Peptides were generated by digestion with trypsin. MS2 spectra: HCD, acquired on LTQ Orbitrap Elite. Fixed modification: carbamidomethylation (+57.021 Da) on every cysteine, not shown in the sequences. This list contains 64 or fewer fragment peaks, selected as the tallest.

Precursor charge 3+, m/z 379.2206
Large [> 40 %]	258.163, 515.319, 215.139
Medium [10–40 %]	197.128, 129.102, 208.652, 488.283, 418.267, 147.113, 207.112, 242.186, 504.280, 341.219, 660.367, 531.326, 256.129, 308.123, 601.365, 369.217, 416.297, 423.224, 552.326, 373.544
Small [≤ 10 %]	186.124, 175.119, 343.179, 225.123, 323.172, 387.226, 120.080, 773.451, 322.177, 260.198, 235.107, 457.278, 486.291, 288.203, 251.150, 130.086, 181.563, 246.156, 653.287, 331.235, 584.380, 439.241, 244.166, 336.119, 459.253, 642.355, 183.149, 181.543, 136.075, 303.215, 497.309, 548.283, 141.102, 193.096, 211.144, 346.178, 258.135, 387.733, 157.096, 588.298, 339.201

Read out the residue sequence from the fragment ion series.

The 3+ precursor at m/z 379.2206 corresponds to a neutral mass of 1134.640 Da.

The y ladder begins at 19.018 (water plus a proton) and is read from the C-terminus:
y1 147.113: +128.095 = K
y2 303.215: +156.102 = R
y3 416.297: +113.082 = L/I
y4 531.326: +115.029 = D
y5 660.367: +129.041 = E
y6 773.451: +113.084 = L/I
What is left from the last y ion to MH+: 362.20 = an unresolved gap

These steps get as far as [gap 362.20]LEDLRK, leaving the gaps open. Leu and Ile weigh the same, so both are written L.

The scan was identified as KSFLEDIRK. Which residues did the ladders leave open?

KSF weighs 362.195, for the gap of 362.20.
Whole peptide: calculated 1134.640 Da, measured 1134.640.

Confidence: very high
Ions assigned: 120.080 -> imm F, 129.102 -> y1-H2O, 130.086 -> y1-NH3, 147.113 -> y1, 208.652 -> y3^2+, 303.215 -> y2, 322.177 -> y5-NH3^2+, 346.178 -> b3-NH3, 373.544 -> precursor-NH3^3+, 387.226 -> y6^2+, 416.297 -> y3, 504.280 -> y8^2+, 531.326 -> y4, 588.298 -> b5-NH3, 642.355 -> y5-H2O, 660.367 -> y5, 773.451 -> y6